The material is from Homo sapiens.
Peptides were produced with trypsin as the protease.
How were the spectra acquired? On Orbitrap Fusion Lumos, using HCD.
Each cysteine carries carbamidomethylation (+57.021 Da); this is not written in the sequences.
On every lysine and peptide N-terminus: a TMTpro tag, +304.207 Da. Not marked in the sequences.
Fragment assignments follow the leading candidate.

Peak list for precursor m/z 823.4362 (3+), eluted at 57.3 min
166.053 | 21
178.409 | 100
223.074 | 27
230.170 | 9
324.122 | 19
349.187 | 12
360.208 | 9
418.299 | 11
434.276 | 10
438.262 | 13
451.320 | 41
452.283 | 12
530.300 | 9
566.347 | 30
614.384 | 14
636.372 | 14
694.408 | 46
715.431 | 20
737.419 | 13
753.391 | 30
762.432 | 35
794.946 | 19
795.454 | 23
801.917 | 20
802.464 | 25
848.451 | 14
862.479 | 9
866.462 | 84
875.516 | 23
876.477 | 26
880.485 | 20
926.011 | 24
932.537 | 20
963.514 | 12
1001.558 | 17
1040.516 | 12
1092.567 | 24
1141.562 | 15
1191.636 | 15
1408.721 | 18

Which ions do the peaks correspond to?
451.320 is y1 +K, 566.347 is y2 +D, 694.408 is y3 +Q, 880.485 is y4 +W, 1040.516 is y5 +C, 1141.562 is y6 +T, 1408.721 is y9 +PGI, 753.391 is y10²⁺ +P, 801.917 is y11²⁺ +P, 636.372 is b3 +M(+15.99)LA, 737.419 is b4 +T, 866.462 is b5 +E, 963.514 is b6 +P, 862.479 is y4-H2O, 802.464 is b5-CH4SO, 848.451 is b5-H2O, 349.187 is internal PPPG

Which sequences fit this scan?
M(+15.99)LATEPPPGITCWQDK
Conf.: 99%

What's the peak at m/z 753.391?
The ion y10²⁺ accounts for m/z 753.391: the last 10 residues (PPGITCWQDK), charge 2+.

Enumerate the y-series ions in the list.
y1, y2, y3, y4, y5, y6, y9, y10 and y11.

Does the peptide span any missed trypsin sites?
No missed cleavages.

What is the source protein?
Ubiquitin-conjugating enzyme E2 T (UBE2T, Q9NPD8), residues 13 to 28.